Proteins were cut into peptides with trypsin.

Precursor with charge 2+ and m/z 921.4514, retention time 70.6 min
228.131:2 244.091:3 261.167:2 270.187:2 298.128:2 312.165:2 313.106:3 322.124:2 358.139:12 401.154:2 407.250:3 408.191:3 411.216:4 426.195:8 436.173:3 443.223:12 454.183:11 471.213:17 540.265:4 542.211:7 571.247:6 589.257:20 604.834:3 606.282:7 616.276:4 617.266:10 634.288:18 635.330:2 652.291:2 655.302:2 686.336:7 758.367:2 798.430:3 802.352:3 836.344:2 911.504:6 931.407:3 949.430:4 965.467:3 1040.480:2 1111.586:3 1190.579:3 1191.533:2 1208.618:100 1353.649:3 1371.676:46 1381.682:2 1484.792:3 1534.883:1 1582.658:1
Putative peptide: GGENIYPAELEDFFLK (prob. 0.99)
Modified residues: none; Formula: C86H124N18O27; Error: -0.0 ppm; Explained intensity: 77%; Bonds covered: 10 of 15; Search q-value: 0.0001; Residues whose order the peaks leave open: G1-E3, E11-F13, L15-K16
Annotation:
228.131 2 int. NI
244.091 3 b(3)
261.167 2 unknown
270.187 2 unknown
298.128 2 unknown
312.165 2 unknown
313.106 3 unknown
322.124 2 unknown
358.139 12 b(4)
401.154 2 unknown
407.250 3 y(3)
408.191 3 unknown
411.216 4 int. PAEL
426.195 8 unknown
436.173 3 unknown
443.223 12 a(5)
454.183 11 b(5)-NH3
471.213 17 b(5)
540.265 4 int. PAELE
542.211 7 unknown
571.247 6 unknown
589.257 20 unknown
604.834 3 y(10)^2+
606.282 7 a(6)
616.276 4 b(6)-H2O
617.266 10 b(6)-NH3
634.288 18 b(6)
635.330 2 unknown
652.291 2 unknown
655.302 2 unknown
686.336 7 y(11)^2+
758.367 2 unknown
798.430 3 y(6)
802.352 3 b(8)
836.344 2 unknown
911.504 6 y(7)
931.407 3 b(9)
949.430 4 unknown
965.467 3 unknown
1040.480 2 unknown
1111.586 3 y(9)
1190.579 3 y(10)-H2O
1191.533 2 unknown
1208.618 100 y(10)
1353.649 3 y(11)-H2O
1371.676 46 y(11)
1381.682 2 unknown
1484.792 3 y(12)
1534.883 1 unknown
1582.658 1 b(14)